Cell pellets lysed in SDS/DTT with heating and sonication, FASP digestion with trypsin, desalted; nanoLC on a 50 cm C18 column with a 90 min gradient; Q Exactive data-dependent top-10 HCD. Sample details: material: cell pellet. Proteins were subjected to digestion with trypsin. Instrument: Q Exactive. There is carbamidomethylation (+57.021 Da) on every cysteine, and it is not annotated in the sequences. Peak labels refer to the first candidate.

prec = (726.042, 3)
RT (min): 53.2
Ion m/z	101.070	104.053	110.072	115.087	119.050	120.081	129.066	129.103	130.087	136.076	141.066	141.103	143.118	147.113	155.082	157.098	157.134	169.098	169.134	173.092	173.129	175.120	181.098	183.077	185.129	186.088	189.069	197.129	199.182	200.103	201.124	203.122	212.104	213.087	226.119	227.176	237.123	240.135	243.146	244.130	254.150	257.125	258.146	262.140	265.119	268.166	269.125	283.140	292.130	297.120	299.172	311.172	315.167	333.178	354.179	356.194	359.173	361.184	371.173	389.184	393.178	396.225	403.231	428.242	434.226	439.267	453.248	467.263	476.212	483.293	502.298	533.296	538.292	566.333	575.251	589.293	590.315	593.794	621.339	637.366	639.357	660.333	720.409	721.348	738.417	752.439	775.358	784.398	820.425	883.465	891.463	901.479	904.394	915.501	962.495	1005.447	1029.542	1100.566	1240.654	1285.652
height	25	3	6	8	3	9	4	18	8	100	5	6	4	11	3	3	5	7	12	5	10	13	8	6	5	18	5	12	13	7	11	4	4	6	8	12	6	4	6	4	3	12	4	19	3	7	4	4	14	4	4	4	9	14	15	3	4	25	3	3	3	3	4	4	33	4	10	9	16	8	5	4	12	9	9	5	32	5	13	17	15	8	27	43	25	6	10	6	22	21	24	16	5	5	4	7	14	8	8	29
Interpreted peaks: 101.070 is Imm-Q | 104.053 is Imm-M | 129.066 is int. AG | 129.103 is y1-H2O | 130.087 is y1-NH3 | 136.076 is Imm-Y | 141.103 is int. PA-CO | 147.113 is y1 | 155.082 is int. AT-H2O | 157.098 is int. GV | 157.134 is int. LA-CO | 169.098 is int. PA | 169.134 is a2 | 173.092 is int. AT | 173.129 is int. VT-CO | 185.129 is int. LA | 186.088 is int. GQ | 189.069 is int. MG | 197.129 is b2 | 200.103 is int. QA | 201.124 is int. VT | 226.119 is int. PAG | 237.123 is int. TY-CO | 244.130 is y2-H2O | 257.125 is int. AGQ | 258.146 is y5-H2O++ | 262.140 is y2 | 265.119 is int. TY | 268.166 is b3 | 292.130 is int. YQ | 299.172 is int. GQL | 315.167 is y3-H2O | 333.178 is y3 | 354.179 is int. PAGQ | 356.194 is int. NAAV | 359.173 is int. AVMG | 361.184 is y7++ | 389.184 is int. MGVT | 393.178 is int. TYQ | 434.226 is y4 | 453.248 is b5 | 467.263 is int. PAGQL | 533.296 is y5 | 566.333 is b6 | 590.315 is y6 | 637.366 is b7 | 720.409 is b8-H2O | 721.348 is y7 | 738.417 is b8 | 820.425 is y8 | 883.465 is b9-H2O | 891.463 is y9 | 901.479 is b9 | 962.495 is y10 | 1029.542 is b10 | 1100.566 is b11 | 1285.652 is b13
Match: VPAGQLATYQANAAVMGVTADK, almost certain
PTMs: none; Bonds covered: 19 of 21; Protein match: Leucine rich repeat-containing protein (HMPREF9195_00180, A0AA87TG20); Protein positions: 277-298